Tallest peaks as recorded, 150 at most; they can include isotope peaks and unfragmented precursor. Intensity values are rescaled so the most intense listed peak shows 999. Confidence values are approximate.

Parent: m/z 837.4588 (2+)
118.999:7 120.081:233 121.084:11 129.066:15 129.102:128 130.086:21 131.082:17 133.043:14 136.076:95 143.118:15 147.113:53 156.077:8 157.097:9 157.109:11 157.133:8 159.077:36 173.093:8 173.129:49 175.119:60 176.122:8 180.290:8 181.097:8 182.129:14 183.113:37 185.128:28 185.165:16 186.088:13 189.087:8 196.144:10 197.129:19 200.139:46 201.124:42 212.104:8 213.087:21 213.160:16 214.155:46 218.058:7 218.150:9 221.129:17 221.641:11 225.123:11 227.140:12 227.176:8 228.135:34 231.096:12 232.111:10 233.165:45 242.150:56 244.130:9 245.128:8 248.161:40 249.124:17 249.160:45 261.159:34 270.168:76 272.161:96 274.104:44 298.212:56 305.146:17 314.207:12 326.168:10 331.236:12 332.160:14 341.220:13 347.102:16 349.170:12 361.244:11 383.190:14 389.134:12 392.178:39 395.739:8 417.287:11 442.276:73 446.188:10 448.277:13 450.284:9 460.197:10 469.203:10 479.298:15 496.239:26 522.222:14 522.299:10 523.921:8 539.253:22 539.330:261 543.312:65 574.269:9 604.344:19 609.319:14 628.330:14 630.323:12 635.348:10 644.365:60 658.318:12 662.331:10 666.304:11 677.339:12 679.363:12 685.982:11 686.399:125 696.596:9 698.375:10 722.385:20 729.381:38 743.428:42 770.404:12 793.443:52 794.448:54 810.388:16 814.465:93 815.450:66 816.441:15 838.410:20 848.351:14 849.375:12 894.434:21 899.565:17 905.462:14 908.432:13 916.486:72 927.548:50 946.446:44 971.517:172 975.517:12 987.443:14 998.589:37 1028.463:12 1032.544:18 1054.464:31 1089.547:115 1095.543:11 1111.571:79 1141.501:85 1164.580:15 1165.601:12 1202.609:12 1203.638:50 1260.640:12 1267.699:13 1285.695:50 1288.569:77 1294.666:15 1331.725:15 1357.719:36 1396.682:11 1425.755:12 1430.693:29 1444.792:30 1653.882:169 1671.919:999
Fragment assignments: y1 +K = 147.113, y3 +AL = 331.236, y5 +PD = 543.312, y6 +T = 644.365, y7 +V = 743.428, y8 +A = 814.465, y9 +I = 927.548, y10 +A = 998.589, y13 +GTE = 1285.695, b2 +IF = 261.159, y1-H2O = 129.102, y1-NH3 = 130.086, y3-NH3 = 314.207, y13-H2O = 1267.699, y14-H2O²⁺ = 698.375, b6-H2O = 658.318, a2 = 233.165, imm F = 120.081, imm F M+1 = 121.084
Proposed peptide: IFQGTEAIAVTPDALK (very high, 99%)
PTMs: none
Formula: C76H124N18O24
Monoisotopic mass: 1672.9036 Da
Intensity explained: 17%
Bonds covered: 10 of 15
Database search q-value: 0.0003
Source protein: endopeptidase La (NEMVEDRAFT_v1g136650, A7SXE9)

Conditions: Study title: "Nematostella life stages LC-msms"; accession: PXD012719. Sample species: Nematostella vectensis. The peptides come from proteins digested with trypsin. Acquired on Q Exactive. Multiply charged fragments may be listed at their singly charged m/z, since the data were charge-deconvoluted.